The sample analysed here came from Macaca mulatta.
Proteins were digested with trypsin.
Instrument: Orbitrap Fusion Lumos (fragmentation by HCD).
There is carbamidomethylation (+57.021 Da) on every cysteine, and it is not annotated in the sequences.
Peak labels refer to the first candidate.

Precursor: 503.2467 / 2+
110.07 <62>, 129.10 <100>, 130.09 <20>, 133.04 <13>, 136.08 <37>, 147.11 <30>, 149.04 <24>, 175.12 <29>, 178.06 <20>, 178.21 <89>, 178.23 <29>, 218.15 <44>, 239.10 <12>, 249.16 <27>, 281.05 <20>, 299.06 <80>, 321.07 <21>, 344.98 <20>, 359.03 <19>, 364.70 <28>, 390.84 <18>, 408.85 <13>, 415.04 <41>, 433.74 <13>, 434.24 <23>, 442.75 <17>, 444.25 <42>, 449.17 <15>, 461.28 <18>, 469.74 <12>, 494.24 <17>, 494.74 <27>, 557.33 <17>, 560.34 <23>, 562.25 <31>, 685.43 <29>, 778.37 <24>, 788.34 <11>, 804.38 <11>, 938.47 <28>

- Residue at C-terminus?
  K, lysine.

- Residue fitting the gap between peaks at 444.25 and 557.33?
  The gap comes to 113.08. The residue that fits is leucine or isoleucine (L/I), residue mass 113.08.

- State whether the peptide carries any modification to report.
  No, nothing to report.

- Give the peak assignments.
  147.11 y1; 218.15 y2; 444.25 y4; 557.33 y5; 685.43 y6; 321.07 b2; 449.17 b3; 562.25 b4; 788.34 b6; 129.10 y1-H2O; 130.09 y1-NH3; 133.04 a1; 494.24 prec-H2O^2+; 494.74 prec-NH3^2+

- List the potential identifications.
  CCKLPEAK (prob. 99%)

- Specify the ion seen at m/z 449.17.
  m/z 449.17, ion b3, the first 3 residues (CCK), charge 1+.

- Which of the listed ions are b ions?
  b2, b3, b4 and b6.

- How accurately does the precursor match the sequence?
  theoretical_mz=503.2464; error=+0.5 ppm.

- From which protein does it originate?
  Albumin (ALB, Q28522), residues 453 to 460; number of other genes with the same peptide: 1.